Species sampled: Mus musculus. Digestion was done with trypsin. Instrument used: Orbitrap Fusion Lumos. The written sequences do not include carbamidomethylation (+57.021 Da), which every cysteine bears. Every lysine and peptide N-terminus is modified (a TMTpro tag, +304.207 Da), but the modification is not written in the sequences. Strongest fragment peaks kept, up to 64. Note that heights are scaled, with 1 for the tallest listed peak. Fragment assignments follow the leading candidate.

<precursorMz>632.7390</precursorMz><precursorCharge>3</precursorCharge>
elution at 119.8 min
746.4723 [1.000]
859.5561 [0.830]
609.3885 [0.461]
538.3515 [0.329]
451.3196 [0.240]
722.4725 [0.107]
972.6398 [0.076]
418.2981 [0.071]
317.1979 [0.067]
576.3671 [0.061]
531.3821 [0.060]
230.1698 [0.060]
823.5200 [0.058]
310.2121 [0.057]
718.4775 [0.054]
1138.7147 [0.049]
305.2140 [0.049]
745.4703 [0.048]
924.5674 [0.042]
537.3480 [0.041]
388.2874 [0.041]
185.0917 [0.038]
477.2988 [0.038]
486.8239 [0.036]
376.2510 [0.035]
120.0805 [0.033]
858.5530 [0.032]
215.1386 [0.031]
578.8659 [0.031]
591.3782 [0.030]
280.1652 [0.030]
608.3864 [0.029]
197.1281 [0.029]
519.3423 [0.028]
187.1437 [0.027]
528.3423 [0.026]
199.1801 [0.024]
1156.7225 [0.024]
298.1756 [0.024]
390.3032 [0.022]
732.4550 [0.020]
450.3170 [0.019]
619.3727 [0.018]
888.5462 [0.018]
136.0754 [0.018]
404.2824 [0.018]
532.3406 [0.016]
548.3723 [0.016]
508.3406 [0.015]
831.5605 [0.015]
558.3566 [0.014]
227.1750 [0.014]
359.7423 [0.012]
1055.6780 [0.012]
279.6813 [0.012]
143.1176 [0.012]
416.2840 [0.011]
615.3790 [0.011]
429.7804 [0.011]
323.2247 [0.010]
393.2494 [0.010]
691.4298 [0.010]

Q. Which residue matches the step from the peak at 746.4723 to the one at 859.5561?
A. Measured gap 113.0838 versus residue mass 113.0841: a match to leucine or isoleucine (L/I).

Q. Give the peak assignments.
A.
b5 746.4723
b6 859.5561
y3 609.3885
y2 538.3515
y1 451.3196
y4 722.4725
b7 972.6398
b3 576.3671
y5 823.5200
a5 718.4775
tag ion 305.2140
y6 924.5674
b2 477.2988
b1 376.2510
int. IT 215.1386
y3-H2O 591.3782
int. IT-H2O 197.1281
int. IT-CO 187.1437
int. IL-CO 199.1801
b9-H2O 1156.7225
a3 548.3723
a6 831.5605
b3-H2O 558.3566
int. IL 227.1750
b8-H2O 1055.6780
b4-H2O 615.3790

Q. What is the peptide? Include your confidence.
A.
1. ATVGILITTIASK (prob. 99%)

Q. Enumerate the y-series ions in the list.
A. y1, y2, y3, y4, y5 and y6.

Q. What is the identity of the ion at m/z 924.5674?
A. m/z 924.5674 is due to y6, that is, the last 6 residues (TTIASK), charge 1+.

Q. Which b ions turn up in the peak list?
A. b1, b2, b3, b5, b6 and b7.